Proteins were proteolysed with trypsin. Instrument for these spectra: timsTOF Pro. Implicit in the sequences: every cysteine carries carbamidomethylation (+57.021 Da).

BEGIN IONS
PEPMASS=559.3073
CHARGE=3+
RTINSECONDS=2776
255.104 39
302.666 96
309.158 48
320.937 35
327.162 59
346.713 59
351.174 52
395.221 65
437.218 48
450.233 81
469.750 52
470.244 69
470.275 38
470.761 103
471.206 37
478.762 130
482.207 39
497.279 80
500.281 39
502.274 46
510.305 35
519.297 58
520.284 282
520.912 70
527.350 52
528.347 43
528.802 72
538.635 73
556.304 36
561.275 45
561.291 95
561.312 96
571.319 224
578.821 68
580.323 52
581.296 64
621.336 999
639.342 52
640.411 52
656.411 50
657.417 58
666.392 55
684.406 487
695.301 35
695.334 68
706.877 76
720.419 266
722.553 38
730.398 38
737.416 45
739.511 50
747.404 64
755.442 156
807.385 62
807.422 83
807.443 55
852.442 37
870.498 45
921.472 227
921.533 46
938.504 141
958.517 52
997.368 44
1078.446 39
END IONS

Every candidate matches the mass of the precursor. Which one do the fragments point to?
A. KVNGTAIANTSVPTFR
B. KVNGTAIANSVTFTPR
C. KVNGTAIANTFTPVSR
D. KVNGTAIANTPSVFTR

Option B.

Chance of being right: 99%
Marked peaks: 395.221: y7-H2O++; 469.750: b10-H2O++; 470.244: b10-NH3++; 478.762: b10++; 500.281: b5; 502.274: y4-H2O; 519.297: b11-H2O++; 520.284: y4; 571.319: b6; 578.821: b12++; 621.336: y5; 639.342: y12++; 656.411: a7; 666.392: b7-H2O; 684.406: b7; 755.442: b8; 807.443: y7; 921.472: y8; 938.504: b10-H2O